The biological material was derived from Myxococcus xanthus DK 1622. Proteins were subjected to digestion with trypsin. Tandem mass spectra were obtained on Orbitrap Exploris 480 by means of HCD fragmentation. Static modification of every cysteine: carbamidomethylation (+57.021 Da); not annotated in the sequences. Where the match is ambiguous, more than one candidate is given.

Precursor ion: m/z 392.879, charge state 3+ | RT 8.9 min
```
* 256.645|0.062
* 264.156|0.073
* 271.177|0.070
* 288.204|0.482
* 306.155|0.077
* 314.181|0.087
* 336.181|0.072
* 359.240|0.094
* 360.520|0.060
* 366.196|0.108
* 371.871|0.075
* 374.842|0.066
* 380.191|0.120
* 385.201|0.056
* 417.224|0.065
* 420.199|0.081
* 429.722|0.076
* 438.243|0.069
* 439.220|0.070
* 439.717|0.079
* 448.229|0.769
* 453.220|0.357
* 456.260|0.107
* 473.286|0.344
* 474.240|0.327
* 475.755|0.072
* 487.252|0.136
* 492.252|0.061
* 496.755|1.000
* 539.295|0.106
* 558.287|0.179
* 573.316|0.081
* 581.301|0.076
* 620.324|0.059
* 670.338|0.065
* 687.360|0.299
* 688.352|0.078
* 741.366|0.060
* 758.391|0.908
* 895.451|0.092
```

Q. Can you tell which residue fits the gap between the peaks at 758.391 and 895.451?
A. For a gap of 137.060, the match is histidine (H), with residue mass 137.059.

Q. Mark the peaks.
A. 417.224 [y3], 474.240 [y4], 573.316 [y5], 687.360 [y6], 758.391 [y7], 895.451 [y8], 448.229 [y8 2+], 496.755 [y9 2+], 670.338 [y6-NH3], 741.366 [y7-NH3], 439.717 [y8-NH3 2+], 306.155 [internal PHA], 420.199 [internal PHAN]

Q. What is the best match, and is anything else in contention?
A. AIPHANVGNQR
Confidence: firm
Further peaks fit a co-eluting peptide: KTQEAM[+15.9949]NAIR, charge 3, m/z 393.20; its peaks: 288.204 [y2], 359.240 [y3], 473.286 [y4], 487.252 [b4], 558.287 [b5], 620.324 [y5]